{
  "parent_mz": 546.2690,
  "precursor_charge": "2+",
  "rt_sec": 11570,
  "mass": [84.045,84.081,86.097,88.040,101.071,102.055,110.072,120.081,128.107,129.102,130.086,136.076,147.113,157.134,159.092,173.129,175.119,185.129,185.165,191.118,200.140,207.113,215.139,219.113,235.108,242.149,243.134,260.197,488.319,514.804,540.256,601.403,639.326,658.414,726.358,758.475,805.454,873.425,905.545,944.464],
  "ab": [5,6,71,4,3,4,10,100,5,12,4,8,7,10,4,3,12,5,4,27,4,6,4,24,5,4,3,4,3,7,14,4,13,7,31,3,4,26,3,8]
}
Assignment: FAFSVFW[+31.9898]R (good)
Formula: C55H70N12O12; Matched intensity: 56%; Bond coverage: 6 of 7; Measured neutral mass: 1090.523 Da; Residues whose order the peaks leave open: F6-W7
Interpreted peaks: immonium F = 120.081, y5 = 726.358, a2 = 191.118, y6 = 873.425, b2 = 219.113, y3 = 540.256, y4 = 639.326, y1 = 175.119, y7 = 944.464, int. FS-CO = 207.113, int. FS = 235.108, immonium W = 159.092

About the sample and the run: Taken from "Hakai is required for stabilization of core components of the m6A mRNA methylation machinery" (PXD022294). Sample organism: Drosophila melanogaster. Sample details: strain: S2R+; material: cells; genotype: control knockdown (lacZ dsRNA). Proteins were subjected to digestion with trypsin. The instrument was Q Exactive Plus, and the fragmentation method was HCD.